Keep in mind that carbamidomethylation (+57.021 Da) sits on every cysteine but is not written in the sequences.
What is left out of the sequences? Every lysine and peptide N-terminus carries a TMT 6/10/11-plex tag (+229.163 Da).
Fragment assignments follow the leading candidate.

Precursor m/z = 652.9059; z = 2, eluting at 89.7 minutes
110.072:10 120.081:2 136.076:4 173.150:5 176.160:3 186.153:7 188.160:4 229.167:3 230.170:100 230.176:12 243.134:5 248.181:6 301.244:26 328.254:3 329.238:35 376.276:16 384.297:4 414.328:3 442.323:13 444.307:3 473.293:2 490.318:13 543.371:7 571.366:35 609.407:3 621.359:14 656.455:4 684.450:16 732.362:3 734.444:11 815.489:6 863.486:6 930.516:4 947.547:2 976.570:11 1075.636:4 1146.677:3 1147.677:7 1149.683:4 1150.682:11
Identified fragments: y1 +K = 376.276, y2 +N = 490.318, y3 +M = 621.359, y4 +L = 734.444, y5 +E = 863.486, y6 +L = 976.570, b1 +V = 329.238, b2 +L = 442.323, b3 +E = 571.366, b4 +L = 684.450, b5 +M = 815.489, y2-NH3 = 473.293, a1 = 301.244, a2 = 414.328, a3 = 543.371, a4 = 656.455, internal-LE = 243.134, whole tag = 230.170
Possible peptides:
- VLELMNK - confident
PTMs: only the fixed ones
Calculated monoisotopic mass: 1303.7939 Da
From protein: Nuclear pore complex protein Nup93 (NUP93, Q8N1F7)
Measured neutral mass: 1303.797 Da

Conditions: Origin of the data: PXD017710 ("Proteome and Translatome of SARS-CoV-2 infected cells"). Sample: Homo sapiens. Sample conditions: run type: fraction series; material: cells; fraction: 6. Digest: trypsin. Peptides were fragmented with HCD and the spectra were recorded on Q Exactive HF.